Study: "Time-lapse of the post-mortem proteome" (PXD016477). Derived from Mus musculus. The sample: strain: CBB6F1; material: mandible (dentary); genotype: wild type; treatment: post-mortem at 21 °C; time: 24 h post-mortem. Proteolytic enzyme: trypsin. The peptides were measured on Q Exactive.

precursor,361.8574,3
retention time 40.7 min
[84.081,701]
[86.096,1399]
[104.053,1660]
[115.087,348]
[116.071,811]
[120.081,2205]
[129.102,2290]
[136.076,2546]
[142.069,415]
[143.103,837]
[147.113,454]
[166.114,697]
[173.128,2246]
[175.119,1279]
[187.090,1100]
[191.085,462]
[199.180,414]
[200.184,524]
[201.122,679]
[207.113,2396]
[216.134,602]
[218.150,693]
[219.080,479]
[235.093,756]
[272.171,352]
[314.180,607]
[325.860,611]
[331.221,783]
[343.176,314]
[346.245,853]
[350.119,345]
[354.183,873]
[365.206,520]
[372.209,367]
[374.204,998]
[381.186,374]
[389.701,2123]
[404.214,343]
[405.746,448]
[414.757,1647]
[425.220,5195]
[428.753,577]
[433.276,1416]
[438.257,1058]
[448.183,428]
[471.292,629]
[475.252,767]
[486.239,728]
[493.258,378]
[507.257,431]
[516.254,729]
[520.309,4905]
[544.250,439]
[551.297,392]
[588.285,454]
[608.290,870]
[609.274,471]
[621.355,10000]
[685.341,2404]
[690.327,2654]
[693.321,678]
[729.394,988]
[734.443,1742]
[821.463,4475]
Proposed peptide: MMSLTSSKAK [99%]
Mods: none
Molecular formula: C44H82N12O15S2
Theoretical neutral mass: 1082.5464 Da
Bonds covered: 8 of 9
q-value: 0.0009
Peak identities:
[84.081,701] <imm. K-NH3>
[86.096,1399] <imm. L/I>
[104.053,1660] <imm. M>
[115.087,348] <none>
[116.071,811] <none>
[120.081,2205] <none>
[129.102,2290] <y1-H2O>
[136.076,2546] <none>
[142.069,415] <none>
[143.103,837] <none>
[147.113,454] <y1>
[166.114,697] <none>
[173.128,2246] <none>
[175.119,1279] <none>
[187.090,1100] <none>
[191.085,462] <none>
[199.180,414] <none>
[200.184,524] <none>
[201.122,679] <y2-NH3>
[207.113,2396] <none>
[216.134,602] <none>
[218.150,693] <y2>
[219.080,479] <none>
[235.093,756] <a2>
[272.171,352] <none>
[314.180,607] <none>
[325.860,611] <none>
[331.221,783] <none>
[343.176,314] <none>
[346.245,853] <y3>
[350.119,345] <b3>
[354.183,873] <none>
[365.206,520] <none>
[372.209,367] <none>
[374.204,998] <internal-SSKA>
[381.186,374] <none>
[389.701,2123] <none>
[404.214,343] <internal-TSSK>
[405.746,448] <none>
[414.757,1647] <none>
[425.220,5195] <none>
[428.753,577] <none>
[433.276,1416] <y4>
[438.257,1058] <none>
[448.183,428] <none>
[471.292,629] <none>
[475.252,767] <none>
[486.239,728] <none>
[493.258,378] <none>
[507.257,431] <none>
[516.254,729] <none>
[520.309,4905] <y5>
[544.250,439] <none>
[551.297,392] <none>
[588.285,454] <none>
[608.290,870] <none>
[609.274,471] <none>
[621.355,10000] <y6>
[685.341,2404] <none>
[690.327,2654] <none>
[693.321,678] <none>
[729.394,988] <none>
[734.443,1742] <y7>
[821.463,4475] <y8>